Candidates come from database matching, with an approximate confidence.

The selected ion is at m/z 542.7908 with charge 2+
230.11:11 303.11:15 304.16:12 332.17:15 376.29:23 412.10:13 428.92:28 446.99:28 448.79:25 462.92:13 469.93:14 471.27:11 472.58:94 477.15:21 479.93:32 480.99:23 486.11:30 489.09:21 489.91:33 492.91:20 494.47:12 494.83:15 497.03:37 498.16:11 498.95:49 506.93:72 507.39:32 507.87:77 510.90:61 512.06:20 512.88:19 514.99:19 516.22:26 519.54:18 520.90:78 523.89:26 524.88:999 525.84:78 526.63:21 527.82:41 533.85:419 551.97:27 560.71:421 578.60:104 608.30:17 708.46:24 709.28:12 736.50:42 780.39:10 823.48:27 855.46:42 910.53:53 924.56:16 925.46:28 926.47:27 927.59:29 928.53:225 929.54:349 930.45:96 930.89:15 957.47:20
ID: (tmtpro)-AMTQSSR
Confidence: 0.99
Modified residues: a TMTpro tag on the N-terminus
Formula: C37[13C]7H78N12[15N]2O15S
Matched intensity: 17%
Cleavages seen: 5 of 6
Protein: O-methyltransferase (KY5_6672c, A0A291QIR9)
Position in protein: 156-162
Taxon: Streptomyces formicae
Measured neutral mass: 1083.567 Da
Residues the ladder does not order: T3-Q4
Fragment matches:
533.85	precursor-H2O++
578.60	y5
910.53	b6
736.50	b4
507.39	b2
823.48	b5
708.46	a4
376.29	b1

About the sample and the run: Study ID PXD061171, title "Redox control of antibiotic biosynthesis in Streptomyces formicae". The sample under study is from Streptomyces formicae. Protein cleavage by trypsin. Spectra from Orbitrap Eclipse, fragmentation method CID. Fragment masses are of low resolution, good to about 0.5 m/z.